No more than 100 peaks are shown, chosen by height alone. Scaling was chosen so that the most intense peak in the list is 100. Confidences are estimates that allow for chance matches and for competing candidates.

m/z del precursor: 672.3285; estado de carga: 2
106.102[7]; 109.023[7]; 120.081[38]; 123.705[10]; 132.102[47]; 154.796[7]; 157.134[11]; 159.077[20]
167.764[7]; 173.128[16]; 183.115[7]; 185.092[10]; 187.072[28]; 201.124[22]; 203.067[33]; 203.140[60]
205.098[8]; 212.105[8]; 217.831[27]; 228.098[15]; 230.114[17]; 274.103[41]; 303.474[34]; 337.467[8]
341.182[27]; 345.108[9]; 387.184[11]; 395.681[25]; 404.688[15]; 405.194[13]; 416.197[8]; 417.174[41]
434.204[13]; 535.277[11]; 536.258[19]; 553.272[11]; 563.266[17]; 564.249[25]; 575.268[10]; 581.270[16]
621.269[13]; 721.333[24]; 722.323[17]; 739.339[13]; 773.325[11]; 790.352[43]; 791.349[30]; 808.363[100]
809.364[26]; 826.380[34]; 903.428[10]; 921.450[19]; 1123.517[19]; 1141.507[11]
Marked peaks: 132.102 y1 +L, 203.140 y2 +A, 405.194 y4 +SD, 230.114 b2 +QT, 434.204 b4 +FG, 581.270 b5 +F, 739.339 b7 +GT, 826.380 b8 +S, 1141.507 b11 +ISD, 387.184 y4-H2O, 212.105 b2-H2O, 416.197 b4-H2O, 417.174 b4-NH3, 563.266 b5-H2O, 564.249 b5-NH3, 621.269 b6-NH3, 721.333 b7-H2O, 722.323 b7-NH3, 808.363 b8-H2O, 921.450 b9-H2O, 1123.517 b11-H2O, 159.077 int GT, 173.128 int SI-CO, 187.072 int DA, 201.124 int SI, 203.067 int SD, 205.098 int FG, 274.103 int SDA, 120.081 immonium F, 809.364 b8-H2O 13C
Proposed sequence: QTFGFGTSISDAL
Certainty: 99%
Modified residues: none; Chemical formula: C60H90N14O21; Precursor error: +1.5 ppm; Intensity explained: 67%; Precursor neutral mass: 1342.642 Da; Residues whose order the peaks leave open: Q1-T2, F3-G4, G6-T7, S10-D11

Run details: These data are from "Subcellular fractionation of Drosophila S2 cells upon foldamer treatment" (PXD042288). Source species: Drosophila melanogaster. Experimental condition: material: cultured cells; medium: Schneider's Drosophila medium; time: 48 h. The proteins underwent trypsin digestion. Recorded with HCD fragmentation (instrument: Q Exactive HF).